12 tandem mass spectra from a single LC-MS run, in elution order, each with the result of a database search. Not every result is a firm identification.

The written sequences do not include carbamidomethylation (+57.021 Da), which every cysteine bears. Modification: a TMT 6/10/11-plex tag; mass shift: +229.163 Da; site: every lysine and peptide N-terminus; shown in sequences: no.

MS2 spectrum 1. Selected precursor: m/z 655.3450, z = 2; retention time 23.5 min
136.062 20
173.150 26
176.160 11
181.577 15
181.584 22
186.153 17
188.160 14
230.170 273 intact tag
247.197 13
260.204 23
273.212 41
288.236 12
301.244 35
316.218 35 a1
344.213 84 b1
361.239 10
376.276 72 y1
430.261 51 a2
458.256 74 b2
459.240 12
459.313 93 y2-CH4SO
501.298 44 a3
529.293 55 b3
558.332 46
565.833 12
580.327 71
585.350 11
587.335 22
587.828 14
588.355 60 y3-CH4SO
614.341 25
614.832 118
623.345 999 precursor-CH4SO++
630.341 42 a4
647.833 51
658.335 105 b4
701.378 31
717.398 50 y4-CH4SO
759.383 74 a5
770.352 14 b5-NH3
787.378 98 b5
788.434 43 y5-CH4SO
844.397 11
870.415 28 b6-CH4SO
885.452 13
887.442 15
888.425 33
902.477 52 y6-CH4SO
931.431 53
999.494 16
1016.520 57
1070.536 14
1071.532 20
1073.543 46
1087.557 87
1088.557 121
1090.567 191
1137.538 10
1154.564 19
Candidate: NNAEEM[+15.9949]K
How sure: 0.99
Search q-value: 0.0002; Organism: Plasmodium falciparum; Order taken from the database: none

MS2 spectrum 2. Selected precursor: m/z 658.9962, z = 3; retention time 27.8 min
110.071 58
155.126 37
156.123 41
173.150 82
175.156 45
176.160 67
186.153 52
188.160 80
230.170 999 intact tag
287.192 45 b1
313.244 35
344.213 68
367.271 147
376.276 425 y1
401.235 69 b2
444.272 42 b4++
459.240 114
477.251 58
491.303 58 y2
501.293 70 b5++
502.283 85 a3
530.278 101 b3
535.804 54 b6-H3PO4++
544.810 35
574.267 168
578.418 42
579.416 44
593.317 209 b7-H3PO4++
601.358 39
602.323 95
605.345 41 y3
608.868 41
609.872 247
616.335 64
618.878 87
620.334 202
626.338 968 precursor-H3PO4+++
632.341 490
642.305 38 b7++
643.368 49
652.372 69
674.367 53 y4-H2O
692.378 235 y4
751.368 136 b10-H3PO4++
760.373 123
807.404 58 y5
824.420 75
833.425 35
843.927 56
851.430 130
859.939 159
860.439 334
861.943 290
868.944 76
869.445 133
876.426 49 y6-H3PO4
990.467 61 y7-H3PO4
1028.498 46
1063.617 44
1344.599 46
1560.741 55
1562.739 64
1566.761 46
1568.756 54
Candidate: GNEKNS[+79.9663]DSNDK
How sure: 0.99
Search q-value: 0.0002; Organism: Plasmodium falciparum; Order taken from the database: none

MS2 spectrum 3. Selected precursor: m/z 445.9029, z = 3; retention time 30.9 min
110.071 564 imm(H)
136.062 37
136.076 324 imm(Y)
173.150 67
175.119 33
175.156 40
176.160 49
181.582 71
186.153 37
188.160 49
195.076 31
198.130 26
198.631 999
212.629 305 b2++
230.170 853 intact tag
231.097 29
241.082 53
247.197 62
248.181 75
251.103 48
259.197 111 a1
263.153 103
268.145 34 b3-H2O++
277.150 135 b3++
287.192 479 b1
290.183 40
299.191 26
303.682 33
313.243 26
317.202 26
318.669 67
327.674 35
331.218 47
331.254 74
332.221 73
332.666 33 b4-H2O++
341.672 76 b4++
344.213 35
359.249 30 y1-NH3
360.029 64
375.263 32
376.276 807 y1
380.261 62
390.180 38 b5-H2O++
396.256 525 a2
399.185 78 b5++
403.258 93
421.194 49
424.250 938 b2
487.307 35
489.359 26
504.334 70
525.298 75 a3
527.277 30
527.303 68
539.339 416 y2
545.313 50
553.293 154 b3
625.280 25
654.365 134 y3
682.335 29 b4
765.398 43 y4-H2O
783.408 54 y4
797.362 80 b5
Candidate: GHEEDYK
How sure: 0.99
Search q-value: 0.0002; Organism: Plasmodium falciparum; Order taken from the database: none

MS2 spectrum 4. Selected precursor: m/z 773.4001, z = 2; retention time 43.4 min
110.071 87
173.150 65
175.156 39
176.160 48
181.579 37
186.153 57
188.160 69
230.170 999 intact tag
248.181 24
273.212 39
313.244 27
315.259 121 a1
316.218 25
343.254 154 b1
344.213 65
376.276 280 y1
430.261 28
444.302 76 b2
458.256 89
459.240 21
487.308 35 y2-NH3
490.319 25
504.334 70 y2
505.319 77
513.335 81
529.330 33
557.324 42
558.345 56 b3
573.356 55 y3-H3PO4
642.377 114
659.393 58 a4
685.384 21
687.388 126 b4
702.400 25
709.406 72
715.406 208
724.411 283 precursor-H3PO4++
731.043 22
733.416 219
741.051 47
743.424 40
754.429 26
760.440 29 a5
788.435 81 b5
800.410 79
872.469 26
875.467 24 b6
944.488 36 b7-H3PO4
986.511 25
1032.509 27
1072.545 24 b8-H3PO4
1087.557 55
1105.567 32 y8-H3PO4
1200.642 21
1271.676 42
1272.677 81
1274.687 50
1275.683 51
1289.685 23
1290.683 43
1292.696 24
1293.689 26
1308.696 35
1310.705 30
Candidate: LTNETSS[+79.9663]QK
How sure: 0.98
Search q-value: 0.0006; Organism: Plasmodium falciparum; Order taken from the database: none

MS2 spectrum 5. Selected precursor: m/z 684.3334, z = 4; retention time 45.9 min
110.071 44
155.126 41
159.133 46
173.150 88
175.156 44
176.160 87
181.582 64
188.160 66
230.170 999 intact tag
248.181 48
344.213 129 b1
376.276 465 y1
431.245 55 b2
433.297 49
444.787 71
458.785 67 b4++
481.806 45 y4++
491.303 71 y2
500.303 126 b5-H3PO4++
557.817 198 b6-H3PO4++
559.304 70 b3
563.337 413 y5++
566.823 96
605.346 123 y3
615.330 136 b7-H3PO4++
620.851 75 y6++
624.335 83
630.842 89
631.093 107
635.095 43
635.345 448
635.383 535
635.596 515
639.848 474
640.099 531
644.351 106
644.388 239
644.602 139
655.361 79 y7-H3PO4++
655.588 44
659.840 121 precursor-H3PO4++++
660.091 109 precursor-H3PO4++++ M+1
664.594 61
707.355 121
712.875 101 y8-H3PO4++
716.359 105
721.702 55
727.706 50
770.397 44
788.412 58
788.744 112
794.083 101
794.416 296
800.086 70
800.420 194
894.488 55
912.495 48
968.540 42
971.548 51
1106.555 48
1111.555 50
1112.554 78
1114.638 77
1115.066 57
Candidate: NSQKT[+79.9663]DDS[+79.9663]DYKNDK
How sure: 0.99
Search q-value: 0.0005; Organism: Plasmodium falciparum; Order taken from the database: T5-S8

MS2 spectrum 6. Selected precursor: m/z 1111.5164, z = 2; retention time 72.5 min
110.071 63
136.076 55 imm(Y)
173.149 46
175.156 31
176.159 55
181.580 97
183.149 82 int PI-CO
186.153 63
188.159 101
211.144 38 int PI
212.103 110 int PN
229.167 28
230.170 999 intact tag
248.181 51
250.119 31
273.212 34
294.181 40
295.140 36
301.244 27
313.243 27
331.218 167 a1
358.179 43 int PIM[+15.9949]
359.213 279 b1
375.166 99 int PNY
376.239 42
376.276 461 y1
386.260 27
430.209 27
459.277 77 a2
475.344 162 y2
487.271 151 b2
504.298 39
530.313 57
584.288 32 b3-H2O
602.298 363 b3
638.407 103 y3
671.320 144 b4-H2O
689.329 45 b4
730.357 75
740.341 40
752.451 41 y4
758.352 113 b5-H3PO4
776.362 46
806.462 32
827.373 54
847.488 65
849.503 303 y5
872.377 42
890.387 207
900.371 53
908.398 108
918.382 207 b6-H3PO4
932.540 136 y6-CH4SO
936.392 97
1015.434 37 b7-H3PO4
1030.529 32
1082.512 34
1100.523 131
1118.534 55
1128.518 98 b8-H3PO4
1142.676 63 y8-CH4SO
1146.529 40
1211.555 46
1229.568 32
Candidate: EQDSS[+79.9663]CPIM[+15.9949]PNYVK
How sure: 0.95
Organism: Plasmodium falciparum; Order taken from the database: S5-M9

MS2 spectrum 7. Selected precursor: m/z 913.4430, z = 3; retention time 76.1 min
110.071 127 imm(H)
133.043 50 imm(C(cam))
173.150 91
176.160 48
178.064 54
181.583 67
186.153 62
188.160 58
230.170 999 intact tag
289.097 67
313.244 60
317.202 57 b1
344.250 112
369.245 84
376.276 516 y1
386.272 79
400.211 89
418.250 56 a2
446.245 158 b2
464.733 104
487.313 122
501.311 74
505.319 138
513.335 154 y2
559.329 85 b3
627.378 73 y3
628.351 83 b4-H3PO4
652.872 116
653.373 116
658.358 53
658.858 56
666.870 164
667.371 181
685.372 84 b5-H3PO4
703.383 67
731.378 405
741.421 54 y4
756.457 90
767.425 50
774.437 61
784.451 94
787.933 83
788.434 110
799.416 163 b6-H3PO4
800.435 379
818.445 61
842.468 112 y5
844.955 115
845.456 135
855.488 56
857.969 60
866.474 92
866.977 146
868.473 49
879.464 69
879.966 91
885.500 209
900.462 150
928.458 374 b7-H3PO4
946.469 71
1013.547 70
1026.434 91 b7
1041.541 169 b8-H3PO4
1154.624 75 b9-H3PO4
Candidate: SEIS[+79.9663]GNEIICQENITNNHK
How sure: 0.99
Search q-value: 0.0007; Organism: Plasmodium falciparum; Order taken from the database: S4-E7, I8-I14

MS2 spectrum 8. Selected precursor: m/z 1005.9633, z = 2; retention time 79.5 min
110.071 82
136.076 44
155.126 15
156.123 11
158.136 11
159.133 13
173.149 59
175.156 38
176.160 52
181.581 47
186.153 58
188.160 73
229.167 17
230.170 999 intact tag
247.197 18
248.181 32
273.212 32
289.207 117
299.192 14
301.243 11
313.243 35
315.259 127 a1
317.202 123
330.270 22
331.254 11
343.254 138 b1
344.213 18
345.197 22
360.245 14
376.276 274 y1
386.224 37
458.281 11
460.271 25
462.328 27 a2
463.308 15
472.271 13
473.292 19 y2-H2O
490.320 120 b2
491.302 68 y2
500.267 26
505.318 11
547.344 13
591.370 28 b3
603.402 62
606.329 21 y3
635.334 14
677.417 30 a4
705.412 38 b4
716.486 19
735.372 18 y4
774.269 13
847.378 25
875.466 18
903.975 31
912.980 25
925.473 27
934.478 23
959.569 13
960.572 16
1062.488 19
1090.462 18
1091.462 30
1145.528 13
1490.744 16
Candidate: IFTNM[+15.9949]S[+79.9663]QEEDDK
How sure: 0.99
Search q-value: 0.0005; Organism: Plasmodium falciparum; Order taken from the database: M5-E8

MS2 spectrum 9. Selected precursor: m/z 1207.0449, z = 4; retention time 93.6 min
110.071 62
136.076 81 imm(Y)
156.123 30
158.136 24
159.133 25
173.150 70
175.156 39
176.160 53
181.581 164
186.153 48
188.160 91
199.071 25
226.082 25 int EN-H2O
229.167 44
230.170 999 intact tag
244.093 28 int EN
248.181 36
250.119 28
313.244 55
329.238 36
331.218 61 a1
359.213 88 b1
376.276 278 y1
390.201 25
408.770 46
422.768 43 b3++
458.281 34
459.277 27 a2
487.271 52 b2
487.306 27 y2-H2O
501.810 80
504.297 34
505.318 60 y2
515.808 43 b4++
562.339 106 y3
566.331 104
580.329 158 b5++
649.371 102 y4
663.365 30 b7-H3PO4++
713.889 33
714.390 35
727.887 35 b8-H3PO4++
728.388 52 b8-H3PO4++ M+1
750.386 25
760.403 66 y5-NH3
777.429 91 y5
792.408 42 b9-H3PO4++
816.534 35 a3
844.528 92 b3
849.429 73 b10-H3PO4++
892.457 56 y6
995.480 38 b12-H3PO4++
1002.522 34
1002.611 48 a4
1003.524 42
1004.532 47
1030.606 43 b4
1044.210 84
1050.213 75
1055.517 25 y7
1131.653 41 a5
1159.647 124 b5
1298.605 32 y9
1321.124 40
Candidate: EQKWEPS[+79.9663]EENYEPAS[+79.9663]EKCETLDENYDQSGEK
How sure: 0.55
Also possible: EQKWEPS[+79.9663]EENYEPASEKCET[+79.9663]LDENYDQSGEK (0.35)
Positional isomers that this scan does not fully resolve.
Organism: Plasmodium falciparum

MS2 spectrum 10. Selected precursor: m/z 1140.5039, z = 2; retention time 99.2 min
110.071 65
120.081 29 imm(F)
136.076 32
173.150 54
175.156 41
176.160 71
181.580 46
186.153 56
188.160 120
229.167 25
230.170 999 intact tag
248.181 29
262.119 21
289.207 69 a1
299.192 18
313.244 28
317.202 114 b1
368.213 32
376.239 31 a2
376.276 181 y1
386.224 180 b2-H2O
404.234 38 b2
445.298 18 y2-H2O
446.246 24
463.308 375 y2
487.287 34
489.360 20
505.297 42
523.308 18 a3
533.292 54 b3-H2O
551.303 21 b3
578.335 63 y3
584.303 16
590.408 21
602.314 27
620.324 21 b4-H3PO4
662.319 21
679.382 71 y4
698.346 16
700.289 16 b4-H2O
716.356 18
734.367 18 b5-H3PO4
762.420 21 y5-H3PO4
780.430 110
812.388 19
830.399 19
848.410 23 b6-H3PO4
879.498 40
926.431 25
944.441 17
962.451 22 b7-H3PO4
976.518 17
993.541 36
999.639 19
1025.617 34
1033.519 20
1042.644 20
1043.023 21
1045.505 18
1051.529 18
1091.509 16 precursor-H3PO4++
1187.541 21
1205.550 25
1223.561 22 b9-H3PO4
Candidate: SSFS[+79.9663]NNNFNVT[+79.9663]TDSK
How sure: 0.90
Organism: Plasmodium falciparum; Order taken from the database: S4-T11

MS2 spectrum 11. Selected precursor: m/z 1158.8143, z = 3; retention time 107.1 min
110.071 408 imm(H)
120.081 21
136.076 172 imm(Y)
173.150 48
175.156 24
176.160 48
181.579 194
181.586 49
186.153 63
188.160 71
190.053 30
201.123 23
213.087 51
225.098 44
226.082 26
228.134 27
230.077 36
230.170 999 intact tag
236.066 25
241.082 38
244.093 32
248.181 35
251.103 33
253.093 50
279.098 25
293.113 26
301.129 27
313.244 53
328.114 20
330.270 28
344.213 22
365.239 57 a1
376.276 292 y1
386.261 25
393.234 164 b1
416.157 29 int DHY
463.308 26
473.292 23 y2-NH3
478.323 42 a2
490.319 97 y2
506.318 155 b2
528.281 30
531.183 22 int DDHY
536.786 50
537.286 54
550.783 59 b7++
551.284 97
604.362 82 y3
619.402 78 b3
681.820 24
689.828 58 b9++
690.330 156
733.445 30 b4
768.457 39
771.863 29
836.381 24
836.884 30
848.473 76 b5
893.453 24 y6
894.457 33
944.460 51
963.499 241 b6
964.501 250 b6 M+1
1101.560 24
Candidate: YIINDDHYDY[+79.9663]EICNNYS[+79.9663]SSDNNK
How sure: 0.35
Also possible: YIINDDHYDY[+79.9663]EICNNY[+79.9663]SSSDNNK (0.25); YIINDDHYDYEICNNY[+79.9663]S[+79.9663]SSDNNK (0.15)
Positional isomers that this scan does not fully resolve.

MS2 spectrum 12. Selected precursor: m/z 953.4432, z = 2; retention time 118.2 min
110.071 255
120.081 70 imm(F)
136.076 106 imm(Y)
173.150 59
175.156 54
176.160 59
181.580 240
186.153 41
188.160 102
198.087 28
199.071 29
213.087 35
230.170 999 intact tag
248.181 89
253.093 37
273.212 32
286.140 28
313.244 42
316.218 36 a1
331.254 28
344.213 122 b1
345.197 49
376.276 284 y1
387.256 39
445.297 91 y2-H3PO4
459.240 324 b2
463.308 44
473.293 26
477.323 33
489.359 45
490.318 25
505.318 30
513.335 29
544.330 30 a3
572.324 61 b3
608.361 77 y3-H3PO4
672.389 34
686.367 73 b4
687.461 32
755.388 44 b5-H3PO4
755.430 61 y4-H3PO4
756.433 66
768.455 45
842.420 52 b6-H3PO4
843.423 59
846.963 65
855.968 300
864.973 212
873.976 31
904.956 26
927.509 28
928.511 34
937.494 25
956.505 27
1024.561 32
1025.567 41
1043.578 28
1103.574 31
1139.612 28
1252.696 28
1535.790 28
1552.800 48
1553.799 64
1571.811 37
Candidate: NDLNS[+79.9663]SIFYS[+79.9663]K
How sure: 0.75
Also possible: NDLNSS[+79.9663]IFYS[+79.9663]K (0.25)
Positional isomers that this scan does not fully resolve.
Organism: Plasmodium falciparum

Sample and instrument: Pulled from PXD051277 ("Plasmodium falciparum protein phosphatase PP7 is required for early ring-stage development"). The sample material stems from Plasmodium falciparum 3D7. Recorded for this sample: strain: 3D7 DiCre PP7-HA:loxP; material: schizonts (saponin-lysed parasite pellet); medium: RPMI 1640 with Albumax II in human erythrocytes; extract: SMOAC phosphopeptide enrichment, basic reversed-phase fractionation; tmt channels: vehicle (DMSO) vs rapamycin-induced PP7 disruption, 5 each; fraction: fraction 4. The peptides result from digestion with trypsin. Spectra from Orbitrap Eclipse, fragmentation method HCD.